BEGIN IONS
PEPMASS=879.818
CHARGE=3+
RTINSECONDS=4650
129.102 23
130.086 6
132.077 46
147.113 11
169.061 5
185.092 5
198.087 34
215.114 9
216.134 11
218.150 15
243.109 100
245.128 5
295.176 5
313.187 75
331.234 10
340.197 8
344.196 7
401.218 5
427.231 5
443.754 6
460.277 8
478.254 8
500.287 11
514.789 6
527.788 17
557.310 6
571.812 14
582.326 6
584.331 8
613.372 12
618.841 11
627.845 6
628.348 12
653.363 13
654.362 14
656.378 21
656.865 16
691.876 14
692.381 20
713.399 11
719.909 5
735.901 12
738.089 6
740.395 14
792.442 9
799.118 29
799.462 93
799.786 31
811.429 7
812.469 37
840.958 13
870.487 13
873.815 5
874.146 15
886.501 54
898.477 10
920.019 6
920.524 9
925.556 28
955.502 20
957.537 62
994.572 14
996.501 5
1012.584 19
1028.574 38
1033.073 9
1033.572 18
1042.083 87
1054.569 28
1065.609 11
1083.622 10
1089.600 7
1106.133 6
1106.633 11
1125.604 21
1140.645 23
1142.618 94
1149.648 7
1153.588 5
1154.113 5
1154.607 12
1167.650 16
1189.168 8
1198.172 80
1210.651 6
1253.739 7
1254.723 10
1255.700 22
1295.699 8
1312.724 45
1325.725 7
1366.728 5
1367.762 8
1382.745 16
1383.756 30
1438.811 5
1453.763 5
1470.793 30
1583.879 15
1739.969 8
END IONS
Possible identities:
  [Carbamidomethyl]-GQPSKPFVGVLSAGINAASPNKELAK (0.30)
Precursor neutral mass: 2636.432 Da
Annotated peaks:
129.102,y1-H2O
130.086,y1-NH3
147.113,y1
185.092,internal-PS
215.114,a2
216.134,internal-SK
218.150,y2
243.109,b2
245.128,internal-PF
295.176,internal-PSK-H2O
313.187,internal-PSK
331.234,y3
340.197,internal-PNK
344.196,internal-PFV
401.218,internal-PFVG
427.231,internal-SPNK
443.754,y8^2
460.277,y4
478.254,b9^2
500.287,internal-PFVGV
514.789,y10^2
527.788,b10^2
557.310,internal-PSKPF
571.812,y11^2
582.326,internal-PNKEL
584.331,b11^2
613.372,internal-PFVGVL
618.841,b12-H2O^2
627.845,b12^2
653.363,internal-PNKELA
654.362,b13-H2O^2
656.378,internal-PSKPFV
656.865,y13^2
691.876,b14^2
692.381,y14^2
735.901,y15^2
792.442,y16^2
799.118,y24^3
799.462,y7
840.958,b17^2
870.487,y18^2
873.815,precursor-H2O^3
874.146,precursor-NH3^3
886.501,y8
898.477,b8
920.019,y19^2
920.524,y19^2 isotope
955.502,b9
957.537,y9
1028.574,y10
1033.073,y21-H2O^2
1033.572,y21-NH3^2
1042.083,y21^2
1054.569,b10
1106.133,y22^2
1106.633,y22^2 isotope
1140.645,y23-H2O^2
1142.618,y11
1149.648,y23^2
1154.113,b23^2
1154.607,b23^2 isotope
1167.650,b11
1189.168,y24-H2O^2
1198.172,y24^2
1210.651,b24^2
1255.700,y12
1295.699,y13-NH3
1312.724,y13
1325.725,b13
1366.728,y14-NH3
1382.745,b14
1383.756,y14
1453.763,y15-NH3
1470.793,y15
1583.879,y16
1739.969,y18

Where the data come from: The sample material stems from Homo sapiens. Cross-linking mass spectrometry of recombinant DNMT3A1 (residues 1-427) bound to H3Kc36me2-modified nucleosomes, to map the interfaces between the methyltransferase and the nucleosome. All runs come from one cross-linked complex and are repeat injections or replicates, with no condition groups. DNMT3A1(1-427):H3Kc36me2 nucleosome complex cross-linked with EDC/sulfo-NHS, high-MW SDS-PAGE bands excised, trypsin digested, StageTip desalted; EASY-Spray 50 cm C18 nanoLC, Orbitrap Fusion Lumos, DDA, HCD, high/high acquisition. The sample: material: recombinant DNMT3A1 (1-427) in complex with H3Kc36me2 nucleosomes; treatment: EDC/sulfo-NHS cross-linking; extract: gel bands above DNMT3A1 1-427, tryptic digest. Protease: trypsin. Spectra were acquired on Orbitrap Fusion Lumos.